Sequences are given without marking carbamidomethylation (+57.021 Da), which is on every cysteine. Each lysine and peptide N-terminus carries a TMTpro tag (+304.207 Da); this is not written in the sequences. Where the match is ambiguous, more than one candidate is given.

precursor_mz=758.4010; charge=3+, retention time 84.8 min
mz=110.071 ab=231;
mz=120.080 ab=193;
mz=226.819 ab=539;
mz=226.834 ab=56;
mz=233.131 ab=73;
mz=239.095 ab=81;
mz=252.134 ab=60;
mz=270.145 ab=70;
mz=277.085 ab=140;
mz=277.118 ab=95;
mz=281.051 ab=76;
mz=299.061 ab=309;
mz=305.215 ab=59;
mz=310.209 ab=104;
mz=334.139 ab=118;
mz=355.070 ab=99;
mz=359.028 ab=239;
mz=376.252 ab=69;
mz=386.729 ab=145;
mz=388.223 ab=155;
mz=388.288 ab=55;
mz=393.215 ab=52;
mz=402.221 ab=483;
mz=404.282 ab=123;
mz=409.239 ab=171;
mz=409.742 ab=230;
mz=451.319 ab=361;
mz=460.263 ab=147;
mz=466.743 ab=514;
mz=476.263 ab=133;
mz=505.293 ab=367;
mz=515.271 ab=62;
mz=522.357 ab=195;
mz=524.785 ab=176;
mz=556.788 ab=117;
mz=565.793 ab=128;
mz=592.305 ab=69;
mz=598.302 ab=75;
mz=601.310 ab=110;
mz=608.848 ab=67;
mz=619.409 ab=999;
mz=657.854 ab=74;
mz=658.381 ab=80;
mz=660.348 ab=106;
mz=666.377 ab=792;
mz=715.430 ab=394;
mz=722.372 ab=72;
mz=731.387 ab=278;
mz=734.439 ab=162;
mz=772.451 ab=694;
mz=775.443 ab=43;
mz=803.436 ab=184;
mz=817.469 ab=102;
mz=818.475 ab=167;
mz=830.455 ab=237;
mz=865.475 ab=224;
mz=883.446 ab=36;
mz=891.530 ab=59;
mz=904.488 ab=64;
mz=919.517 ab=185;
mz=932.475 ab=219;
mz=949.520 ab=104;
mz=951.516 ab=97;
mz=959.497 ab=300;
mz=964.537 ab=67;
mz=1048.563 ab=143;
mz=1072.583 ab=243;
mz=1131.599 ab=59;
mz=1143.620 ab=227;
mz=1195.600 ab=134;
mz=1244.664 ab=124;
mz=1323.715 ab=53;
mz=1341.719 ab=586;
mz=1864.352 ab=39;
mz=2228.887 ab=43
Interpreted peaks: imm(H) (110.07), imm(F) (120.08), internal PTA-18 (252.13), internal PTA (270.15), whole tag (305.22), b4-18^2+ (393.22), b4^2+ (402.22), b1 (404.28), b5^2+ (466.74), b6^2+ (515.27), b7-18^2+ (556.79), b7^2+ (565.79), b8-18^2+ (592.31), b8^2+ (601.31), b9^2+ (657.85), y6 (660.35), b3 (666.38), b10^2+ (722.37), y7 (731.39), a4 (775.44), b4 (803.44), y8 (830.46), a5 (904.49), b5 (932.48), y9 (959.50), y10 (1072.58), y11 (1143.62), y12 (1244.66), y13-18 (1323.72), y13 (1341.72)
Peptide: VFDHEPTALEVAMSIGPR (0.99)
Formula: C95[13C]7H162N24[15N]2O30S; Theoretical neutral mass: 2272.1846 Da; Mass error: -1.5 ppm; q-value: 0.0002; From protein: Threonine--tRNA ligase (thrS, Q6MML0); Protein positions: 17-34; Stretches of unproven order: F2-D3, M13-R18

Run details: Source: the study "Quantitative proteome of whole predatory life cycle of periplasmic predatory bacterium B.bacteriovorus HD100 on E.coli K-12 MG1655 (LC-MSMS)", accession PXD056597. The sample derives from Bdellovibrio bacteriovorus HD100. The sample: strain: HD100 and K-12 MG1655; material: cell pellet; genotype: wild type; medium: Ca/HEPES buffer. Proteolysis: trypsin. Spectrometer: Orbitrap Fusion Lumos.